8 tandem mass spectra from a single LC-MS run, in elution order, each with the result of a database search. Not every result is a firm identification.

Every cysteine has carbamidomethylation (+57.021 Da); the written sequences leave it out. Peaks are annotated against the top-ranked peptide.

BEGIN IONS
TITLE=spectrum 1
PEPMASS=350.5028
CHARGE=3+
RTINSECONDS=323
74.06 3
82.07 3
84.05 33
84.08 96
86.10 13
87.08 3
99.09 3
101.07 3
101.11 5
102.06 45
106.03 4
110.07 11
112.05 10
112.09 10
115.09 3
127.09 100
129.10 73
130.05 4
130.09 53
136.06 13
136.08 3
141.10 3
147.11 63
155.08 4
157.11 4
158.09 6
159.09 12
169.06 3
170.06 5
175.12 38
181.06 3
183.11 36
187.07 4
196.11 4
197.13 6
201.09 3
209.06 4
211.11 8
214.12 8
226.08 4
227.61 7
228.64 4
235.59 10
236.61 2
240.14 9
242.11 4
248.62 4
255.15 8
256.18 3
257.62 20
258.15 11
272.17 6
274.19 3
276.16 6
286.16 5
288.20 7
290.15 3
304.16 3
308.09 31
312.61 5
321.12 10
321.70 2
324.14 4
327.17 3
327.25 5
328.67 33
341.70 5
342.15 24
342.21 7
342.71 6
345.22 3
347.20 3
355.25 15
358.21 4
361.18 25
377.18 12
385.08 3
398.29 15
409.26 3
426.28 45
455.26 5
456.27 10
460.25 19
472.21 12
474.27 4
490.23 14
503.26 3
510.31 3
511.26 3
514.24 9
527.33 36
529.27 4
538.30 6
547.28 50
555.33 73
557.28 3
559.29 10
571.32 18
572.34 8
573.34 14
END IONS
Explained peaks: none
Top hit: none found

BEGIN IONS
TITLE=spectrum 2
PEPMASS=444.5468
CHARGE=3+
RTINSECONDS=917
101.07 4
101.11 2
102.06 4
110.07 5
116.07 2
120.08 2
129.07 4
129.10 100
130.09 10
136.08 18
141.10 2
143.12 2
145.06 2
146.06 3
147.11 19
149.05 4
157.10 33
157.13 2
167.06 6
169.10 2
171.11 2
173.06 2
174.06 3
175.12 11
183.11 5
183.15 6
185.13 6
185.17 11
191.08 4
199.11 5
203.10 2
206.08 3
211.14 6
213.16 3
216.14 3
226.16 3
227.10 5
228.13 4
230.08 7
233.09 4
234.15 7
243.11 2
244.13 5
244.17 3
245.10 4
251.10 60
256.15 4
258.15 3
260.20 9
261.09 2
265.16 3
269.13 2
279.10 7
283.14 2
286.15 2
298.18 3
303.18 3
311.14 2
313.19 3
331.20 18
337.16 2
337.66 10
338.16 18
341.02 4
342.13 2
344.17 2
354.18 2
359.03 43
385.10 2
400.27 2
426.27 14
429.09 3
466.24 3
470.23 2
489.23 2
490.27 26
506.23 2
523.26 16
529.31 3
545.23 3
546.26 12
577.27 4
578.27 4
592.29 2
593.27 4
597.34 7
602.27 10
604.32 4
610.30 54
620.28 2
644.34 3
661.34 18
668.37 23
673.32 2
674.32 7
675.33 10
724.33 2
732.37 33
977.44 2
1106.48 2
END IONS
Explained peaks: 147.11: y1 +K | 244.17: y2 +P | 400.27: y3 +R | 529.31: y4 +E | 265.16: y4++ | 644.34: y5 +D | 977.44: y7 +DW(+31.99) | 1106.48: y8 +E | 602.27: y9++ +P | 226.16: b2 +KP | 470.23: b4 +ED | 593.27: b9++ | 129.10: y1-H2O | 130.09: y1-NH3 | 256.15: y4-H2O++ | 545.23: y8-NH3++ | 169.10: b3-H2O++ | 227.10: b4-NH3++ | 101.11: a1 | 102.06: E immonium
Top hit: KPEDW(+31.99)DERPK - 40%

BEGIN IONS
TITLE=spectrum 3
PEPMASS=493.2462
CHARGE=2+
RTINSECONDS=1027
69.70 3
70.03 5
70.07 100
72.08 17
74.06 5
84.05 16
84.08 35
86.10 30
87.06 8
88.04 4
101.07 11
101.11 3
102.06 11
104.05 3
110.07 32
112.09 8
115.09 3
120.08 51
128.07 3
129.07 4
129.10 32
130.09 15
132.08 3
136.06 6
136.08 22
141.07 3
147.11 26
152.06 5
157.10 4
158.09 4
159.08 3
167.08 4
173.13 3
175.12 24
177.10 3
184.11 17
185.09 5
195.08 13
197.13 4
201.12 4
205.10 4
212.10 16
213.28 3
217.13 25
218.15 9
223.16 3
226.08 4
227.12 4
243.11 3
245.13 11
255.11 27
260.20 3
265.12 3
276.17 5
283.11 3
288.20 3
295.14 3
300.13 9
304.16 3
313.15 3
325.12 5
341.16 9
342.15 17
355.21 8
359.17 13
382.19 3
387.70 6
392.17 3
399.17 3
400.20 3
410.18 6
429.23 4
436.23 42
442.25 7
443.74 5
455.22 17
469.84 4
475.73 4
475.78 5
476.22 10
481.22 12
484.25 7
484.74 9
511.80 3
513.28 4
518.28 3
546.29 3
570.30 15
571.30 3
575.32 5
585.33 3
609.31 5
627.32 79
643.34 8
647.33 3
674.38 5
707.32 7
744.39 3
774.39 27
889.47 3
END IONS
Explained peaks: 147.11: y1 +K | 218.15: y2 +A | 355.21: y3 +H | 442.25: y4 +S | 513.28: y5 +A | 570.30: y6 +G | 627.32: y7 +G | 774.39: y8 +F | 387.70: y8++ | 436.23: y9++ +P | 212.10: b2 +NP | 359.17: b3 +F | 129.10: y1-H2O | 130.09: y1-NH3 | 201.12: y2-NH3 | 609.31: y7-H2O | 195.08: b2-NH3 | 341.16: b3-H2O | 342.15: b3-NH3 | 399.17: b4-NH3 | 87.06: a1 | 184.11: a2 | 484.25: parent-H2O++ | 484.74: parent-NH3++ | 101.07: int. GA-CO | 129.07: int. GA | 141.07: int. AS-H2O | 159.08: int. AS | 177.10: int. FG-CO | 205.10: int. FG | 217.13: int. PF-CO | 245.13: int. PF | 70.07: P immonium | 84.08: K-NH3 immonium | 101.11: K immonium | 110.07: H immonium | 120.08: F immonium
Top hit: NPFGGASHAK - 99%
Molecular formula: C43H64N14O13
Monoisotopic mass: 984.4777 Da
Mass error: +0.1 ppm
Backbone bonds with an ion: 9 of 9
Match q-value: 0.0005
Species: Homo sapiens

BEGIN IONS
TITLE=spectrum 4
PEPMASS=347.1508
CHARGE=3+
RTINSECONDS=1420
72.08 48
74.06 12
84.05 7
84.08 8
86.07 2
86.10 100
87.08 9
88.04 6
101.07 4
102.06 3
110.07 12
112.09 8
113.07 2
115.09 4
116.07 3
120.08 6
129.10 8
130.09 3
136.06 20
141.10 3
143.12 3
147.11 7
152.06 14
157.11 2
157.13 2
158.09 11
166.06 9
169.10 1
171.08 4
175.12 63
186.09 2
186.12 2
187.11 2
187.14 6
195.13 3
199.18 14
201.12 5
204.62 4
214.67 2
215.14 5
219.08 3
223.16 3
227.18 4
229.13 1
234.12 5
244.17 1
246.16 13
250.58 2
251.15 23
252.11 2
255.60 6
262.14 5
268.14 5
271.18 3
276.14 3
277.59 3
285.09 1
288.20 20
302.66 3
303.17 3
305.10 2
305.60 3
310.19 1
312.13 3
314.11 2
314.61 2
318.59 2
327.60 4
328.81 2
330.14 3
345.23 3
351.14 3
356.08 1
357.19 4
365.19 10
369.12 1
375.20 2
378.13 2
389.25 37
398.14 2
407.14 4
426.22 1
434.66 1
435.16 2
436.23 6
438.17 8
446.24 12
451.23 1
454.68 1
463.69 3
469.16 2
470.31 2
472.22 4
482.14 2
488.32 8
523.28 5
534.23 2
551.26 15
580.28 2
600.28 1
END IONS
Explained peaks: 175.12: y1 +R | 246.16: y2 +A | 375.20: y3 +E | 446.24: y4 +A | 407.14: y7++ +AD(+52.91)Q | 463.69: y8++ +L | 227.18: b2 +LL | 157.11: y1-H2O | 158.09: y1-NH3 | 229.13: y2-NH3 | 357.19: y3-H2O | 398.14: y7-H2O++ | 199.18: a2 | 84.05: E-H2O immonium | 86.10: L/I immonium | 101.07: Q immonium | 102.06: E immonium | 112.09: R-NH3 immonium
Top hit: LLADQAEAR and an iron(III) ion in place of three protons (+52.911 Da), position not fixed by the fragments - 90%
Species: Homo sapiens

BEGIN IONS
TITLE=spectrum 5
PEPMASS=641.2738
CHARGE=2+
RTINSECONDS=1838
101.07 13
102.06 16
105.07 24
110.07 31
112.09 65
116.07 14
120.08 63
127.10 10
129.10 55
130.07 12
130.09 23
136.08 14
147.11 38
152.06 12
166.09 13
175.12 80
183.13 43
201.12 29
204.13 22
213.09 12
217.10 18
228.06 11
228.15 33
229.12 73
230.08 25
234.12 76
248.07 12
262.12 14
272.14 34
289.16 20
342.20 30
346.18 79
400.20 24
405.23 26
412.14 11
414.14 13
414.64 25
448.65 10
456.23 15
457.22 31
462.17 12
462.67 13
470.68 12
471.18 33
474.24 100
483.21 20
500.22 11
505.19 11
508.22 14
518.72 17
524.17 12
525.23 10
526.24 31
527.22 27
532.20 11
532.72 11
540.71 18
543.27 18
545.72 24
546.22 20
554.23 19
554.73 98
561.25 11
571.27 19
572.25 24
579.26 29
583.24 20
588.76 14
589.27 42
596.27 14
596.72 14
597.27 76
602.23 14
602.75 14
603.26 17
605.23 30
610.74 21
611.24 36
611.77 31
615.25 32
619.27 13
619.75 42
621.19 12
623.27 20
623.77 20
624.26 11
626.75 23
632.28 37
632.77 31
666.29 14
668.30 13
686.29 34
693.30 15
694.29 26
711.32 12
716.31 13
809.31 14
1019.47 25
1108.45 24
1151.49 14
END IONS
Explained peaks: 175.12: y1 +R | 289.16: y2 +N | 346.18: y3 +G | 474.24: y4 +Q | 414.14: y7++ +AND(+52.91) | 470.68: y8++ +I | 527.22: y9++ +I | 229.12: b2 +VE | 342.20: b3 +I | 272.14: y2-NH3 | 456.23: y4-H2O | 457.22: y4-NH3 | 201.12: a2 | 101.07: Q immonium | 102.06: E immonium | 112.09: R-NH3 immonium
Top hit: VEIIANDQGNR and an iron(III) ion in place of three protons (+52.911 Da), position not fixed by the fragments - 65% / VEILANDQGNR and an iron(III) ion in place of three protons (+52.911 Da), position not fixed by the fragments - 25%
The I/L forms fit the peaks equally well.

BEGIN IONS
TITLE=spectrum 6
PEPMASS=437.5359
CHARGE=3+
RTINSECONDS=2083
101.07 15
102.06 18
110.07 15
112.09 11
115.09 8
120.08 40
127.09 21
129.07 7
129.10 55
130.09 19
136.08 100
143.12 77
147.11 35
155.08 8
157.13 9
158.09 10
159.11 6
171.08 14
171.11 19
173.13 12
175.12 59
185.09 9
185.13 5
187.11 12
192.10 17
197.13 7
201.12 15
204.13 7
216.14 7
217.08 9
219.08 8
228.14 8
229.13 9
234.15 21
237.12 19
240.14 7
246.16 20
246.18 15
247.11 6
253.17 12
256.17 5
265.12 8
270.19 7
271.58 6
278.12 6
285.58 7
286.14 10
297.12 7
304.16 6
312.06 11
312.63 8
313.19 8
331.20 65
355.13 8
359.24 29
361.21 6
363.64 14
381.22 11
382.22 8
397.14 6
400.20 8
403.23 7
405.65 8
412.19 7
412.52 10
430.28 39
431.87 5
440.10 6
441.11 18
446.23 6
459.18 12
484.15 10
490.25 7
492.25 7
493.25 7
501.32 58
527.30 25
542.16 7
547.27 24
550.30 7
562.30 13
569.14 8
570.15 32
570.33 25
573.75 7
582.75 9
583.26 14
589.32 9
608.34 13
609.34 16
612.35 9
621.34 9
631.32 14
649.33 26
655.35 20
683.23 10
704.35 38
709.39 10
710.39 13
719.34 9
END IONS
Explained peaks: 175.12: y1 +R | 246.16: y2 +A | 359.24: y3 +L | 430.28: y4 +A | 501.32: y5 +A | 440.10: b3 +KEE(+52.91) | 569.14: b4 +E | 405.65: b6++ +LQ | 158.09: y1-NH3 | 229.13: y2-NH3 | 612.35: y6-NH3 | 582.75: y10-H2O++ | 240.14: b2-H2O | 397.14: b6-NH3++ | 431.87: parent-NH3+++ | 101.07: Q immonium | 102.06: E immonium | 112.09: R-NH3 immonium
Top hit: KEEELQAALAR and an iron(III) ion in place of three protons (+52.911 Da), position not fixed by the fragments - 90%

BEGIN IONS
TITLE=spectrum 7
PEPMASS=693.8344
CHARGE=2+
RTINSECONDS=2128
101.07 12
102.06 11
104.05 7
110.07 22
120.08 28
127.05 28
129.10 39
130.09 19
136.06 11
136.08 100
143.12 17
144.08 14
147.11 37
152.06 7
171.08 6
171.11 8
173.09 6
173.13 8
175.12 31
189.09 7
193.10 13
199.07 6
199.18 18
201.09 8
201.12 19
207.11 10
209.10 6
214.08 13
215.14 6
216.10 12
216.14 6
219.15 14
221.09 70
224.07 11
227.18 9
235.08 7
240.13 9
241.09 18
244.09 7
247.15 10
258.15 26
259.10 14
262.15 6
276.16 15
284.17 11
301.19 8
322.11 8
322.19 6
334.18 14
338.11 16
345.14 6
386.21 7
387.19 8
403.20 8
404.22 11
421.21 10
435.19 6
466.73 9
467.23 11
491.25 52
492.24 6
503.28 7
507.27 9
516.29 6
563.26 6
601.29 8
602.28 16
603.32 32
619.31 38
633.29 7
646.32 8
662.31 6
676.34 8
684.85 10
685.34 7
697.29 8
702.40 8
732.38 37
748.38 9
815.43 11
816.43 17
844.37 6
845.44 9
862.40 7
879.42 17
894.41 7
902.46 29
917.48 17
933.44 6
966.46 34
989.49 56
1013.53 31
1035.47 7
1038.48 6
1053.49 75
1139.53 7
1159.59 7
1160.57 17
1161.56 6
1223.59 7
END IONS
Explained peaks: 147.11: y1 +K | 276.16: y2 +E | 404.22: y3 +Q | 491.25: y4 +S | 619.31: y5 +Q | 732.38: y6 +I | 879.42: y7 +M(+15.99) | 966.46: y8 +S | 1053.49: y9 +S | 1223.59: y11 +GI | 221.09: b2 +YG | 334.18: b3 +I | 421.21: b4 +S | 129.10: y1-H2O | 130.09: y1-NH3 | 258.15: y2-H2O | 386.21: y3-H2O | 387.19: y3-NH3 | 601.29: y5-H2O | 602.28: y5-NH3 | 815.43: y7-CH4SO | 862.40: y7-NH3 | 902.46: y8-CH4SO | 989.49: y9-CH4SO | 1035.47: y9-H2O | 1159.59: y11-CH4SO | 403.20: b4-H2O | 193.10: a2 | 143.12: int. GI-CO | 171.11: int. GI | 173.13: int. IS-CO | 201.12: int. IS | 216.10: int. QS | 235.08: int. SM(+15.99) | 322.11: int. SSM(+15.99) | 345.14: int. SQE | 435.19: int. ISSM(+15.99) | 101.07: Q immonium | 102.06: E immonium | 104.05: M immonium | 136.08: Y immonium
Top hit: YGISSM(+15.99)IQSQEK - 99%
Molecular formula: C58H95N15O22S
Monoisotopic mass: 1385.6497 Da
Mass error: +3.3 ppm
Backbone bonds with an ion: 11 of 11
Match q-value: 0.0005
Species: Homo sapiens

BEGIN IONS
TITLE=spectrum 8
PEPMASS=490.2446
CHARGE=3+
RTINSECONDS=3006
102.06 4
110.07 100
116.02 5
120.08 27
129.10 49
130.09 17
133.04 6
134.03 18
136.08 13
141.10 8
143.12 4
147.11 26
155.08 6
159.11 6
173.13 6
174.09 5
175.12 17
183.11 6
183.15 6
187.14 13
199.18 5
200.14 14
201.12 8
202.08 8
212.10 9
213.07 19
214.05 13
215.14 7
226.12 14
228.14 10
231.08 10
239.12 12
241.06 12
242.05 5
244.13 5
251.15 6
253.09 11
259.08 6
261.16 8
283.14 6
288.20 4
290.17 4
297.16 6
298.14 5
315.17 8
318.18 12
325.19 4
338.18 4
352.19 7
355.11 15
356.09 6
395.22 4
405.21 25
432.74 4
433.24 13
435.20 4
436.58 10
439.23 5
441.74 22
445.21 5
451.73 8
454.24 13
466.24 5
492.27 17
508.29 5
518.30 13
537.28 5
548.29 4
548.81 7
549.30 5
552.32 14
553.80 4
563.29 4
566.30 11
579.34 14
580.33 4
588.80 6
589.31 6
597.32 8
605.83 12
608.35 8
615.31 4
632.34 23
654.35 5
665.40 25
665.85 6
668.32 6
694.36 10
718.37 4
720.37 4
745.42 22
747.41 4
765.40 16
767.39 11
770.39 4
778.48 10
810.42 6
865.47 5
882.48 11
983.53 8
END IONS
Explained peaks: 147.11: y1 +K | 261.16: y2 +N | 318.18: y3 +G | 405.21: y4 +S | 518.30: y5 +L | 632.34: y6 +N | 745.42: y7 +L | 882.48: y8 +H | 441.74: y8++ | 983.53: y9 +T | 492.27: y9++ | 548.81: y10++ +L | 129.10: y1-H2O | 130.09: y1-NH3 | 244.13: y2-NH3 | 615.31: y6-NH3 | 432.74: y8-H2O++ | 597.32: y11-H2O++ | 355.11: b3-H2O | 356.09: b3-NH3 | 133.04: a1 | 297.16: int. NLS-H2O | 315.17: int. NLS | 466.24: int. THLN | 110.07: H immonium
Top hit: CPN(+0.98)LTHLNLSGNK - 30%

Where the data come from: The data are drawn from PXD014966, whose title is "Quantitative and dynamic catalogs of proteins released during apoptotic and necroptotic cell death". Species: Homo sapiens. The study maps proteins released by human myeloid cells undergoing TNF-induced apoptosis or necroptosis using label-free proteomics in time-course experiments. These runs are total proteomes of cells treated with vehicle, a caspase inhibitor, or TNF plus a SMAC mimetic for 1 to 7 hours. Protein digestion was performed with trypsin. Ions fragmented via HCD.